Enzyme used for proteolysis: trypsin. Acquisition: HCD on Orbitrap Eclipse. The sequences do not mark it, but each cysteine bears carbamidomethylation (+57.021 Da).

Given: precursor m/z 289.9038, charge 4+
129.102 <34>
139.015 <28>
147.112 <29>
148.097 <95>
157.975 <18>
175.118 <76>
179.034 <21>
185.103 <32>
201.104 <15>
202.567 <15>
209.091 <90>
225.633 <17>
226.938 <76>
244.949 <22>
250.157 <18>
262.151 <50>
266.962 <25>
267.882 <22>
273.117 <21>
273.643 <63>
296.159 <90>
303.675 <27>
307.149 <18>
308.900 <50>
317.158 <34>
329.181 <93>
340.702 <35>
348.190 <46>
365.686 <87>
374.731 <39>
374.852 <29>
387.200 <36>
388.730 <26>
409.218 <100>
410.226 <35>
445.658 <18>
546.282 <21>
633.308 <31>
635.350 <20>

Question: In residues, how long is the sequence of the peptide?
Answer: The peptide has 10 residues.

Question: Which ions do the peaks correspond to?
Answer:
m/z 175.118: y1
m/z 262.151: y2
m/z 409.218: y3
m/z 546.282: y4
m/z 273.643: y4++
m/z 633.308: y5
m/z 317.158: y5++
m/z 365.686: y6++
m/z 296.159: y7+++
m/z 329.181: y8+++
m/z 348.190: y9+++

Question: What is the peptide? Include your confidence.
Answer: {"NGVRPSHFSR": "99%"}

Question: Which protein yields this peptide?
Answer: Small ribosomal subunit protein eS19 (LOC113830751, A0A061HVT8), residues 85 to 94.

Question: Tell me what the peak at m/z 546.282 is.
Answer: The ion y4 accounts for m/z 546.282: the last 4 residues (HFSR), charge 1+.

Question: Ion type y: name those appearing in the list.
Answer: y1, y2, y3, y4, y5, y6, y7, y8 and y9.